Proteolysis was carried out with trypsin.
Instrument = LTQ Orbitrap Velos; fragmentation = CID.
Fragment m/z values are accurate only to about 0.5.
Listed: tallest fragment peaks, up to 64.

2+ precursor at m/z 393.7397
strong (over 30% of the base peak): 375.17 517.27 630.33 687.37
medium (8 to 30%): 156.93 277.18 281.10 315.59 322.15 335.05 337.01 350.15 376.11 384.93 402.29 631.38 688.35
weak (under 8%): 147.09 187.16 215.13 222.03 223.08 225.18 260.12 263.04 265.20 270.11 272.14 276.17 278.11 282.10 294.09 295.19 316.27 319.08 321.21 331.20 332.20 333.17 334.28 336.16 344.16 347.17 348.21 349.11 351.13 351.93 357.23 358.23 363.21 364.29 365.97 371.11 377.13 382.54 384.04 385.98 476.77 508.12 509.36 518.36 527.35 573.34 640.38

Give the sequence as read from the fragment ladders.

With a charge of 2+, the precursor at m/z 393.7397 amounts to 785.465 Da as a neutral molecule.

y series (read from the C-terminus; start 19.018, water plus a proton):
y1 147.09: +128.07 = K/Q
y2 260.12: +113.03 = L/I
y3 331.20: +71.08 = A
y4 402.29: +71.09 = A
y5 517.27: +114.98 = D
y6 630.33: +113.06 = L/I
y7 687.37: +57.04 = G
Subtracting the last y ion from MH+: 99.10 = V

In the b series, reading runs from the N-terminus and begins at a proton (1.007):
b? 156.93: +155.92 = maybe R, or G + V; order not shown
b? 270.11: +113.18 = L/I
b? 640.38: +370.27 = an unresolved gap
Difference between MH+ less water and the last b ion: 128.08 = K/Q

The matched peptide is VGLDAALK, calculated mass 785.465 Da. The masses do not tell L from I or K from Q, so that choice is not read from the ladders.

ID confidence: confident, 99%
Peak assignments: y_1+ (147.09), b_2+ (156.93), y_2+ (260.12), b_3+ (270.11), y_6++ (315.59), y_3+ (331.20), precursor-H2O++ (384.93), y_4+ (402.29), y_5+ (517.27), y_5+ isotope (518.36), y_6+ (630.33), y_6+ isotope (631.38), b_7+ (640.38), y_7+ (687.37), y_7+ isotope (688.35)